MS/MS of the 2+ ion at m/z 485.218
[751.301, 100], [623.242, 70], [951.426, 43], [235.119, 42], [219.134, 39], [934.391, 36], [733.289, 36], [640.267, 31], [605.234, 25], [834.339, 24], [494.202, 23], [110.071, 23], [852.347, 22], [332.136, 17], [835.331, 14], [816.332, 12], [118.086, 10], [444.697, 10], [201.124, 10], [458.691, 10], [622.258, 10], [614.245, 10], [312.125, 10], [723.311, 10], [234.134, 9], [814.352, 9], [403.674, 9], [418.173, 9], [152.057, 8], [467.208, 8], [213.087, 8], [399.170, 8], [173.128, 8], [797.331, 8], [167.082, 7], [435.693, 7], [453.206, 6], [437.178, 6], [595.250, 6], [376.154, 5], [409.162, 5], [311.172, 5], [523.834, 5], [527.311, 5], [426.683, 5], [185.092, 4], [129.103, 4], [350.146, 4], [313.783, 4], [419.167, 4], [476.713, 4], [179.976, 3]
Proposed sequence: HPDSGEQTV [very high, 99%]
Modifications: none
Molecular formula: C39H60N12O17
Calculated monoisotopic mass: 968.4199 Da
Matched intensity: 64%
Bond coverage: 7 of 8
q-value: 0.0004
Taxon: Homo sapiens
Matched peaks:
751.30: b7
623.24: b6
235.12: b2
219.13: y2
733.29: b7-18
605.23: b6-18
834.34: b8-18
494.20: b5
110.07: Imm-H
852.35: b8
332.14: b3-18
118.09: y1
201.12: y2-18
614.25: internal-PDSGEQ
312.13: b6^2
723.31: a7
814.35: y8-18
213.09: internal-PD
437.18: b4
595.25: a6
376.15: b7^2
185.09: internal-PD-28
350.15: b3
419.17: b4-18

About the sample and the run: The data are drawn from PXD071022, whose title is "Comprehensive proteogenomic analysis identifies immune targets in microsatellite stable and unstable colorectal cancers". Species: Homo sapiens. Sample conditions: material: primary tumor tissue (rectum); clinical group: rectum adenocarcinoma; extract: HLA class I peptides (W6/32 immunoprecipitation). Protease treatment was omitted before the peptides were measured. Instrument used: Orbitrap Ascend.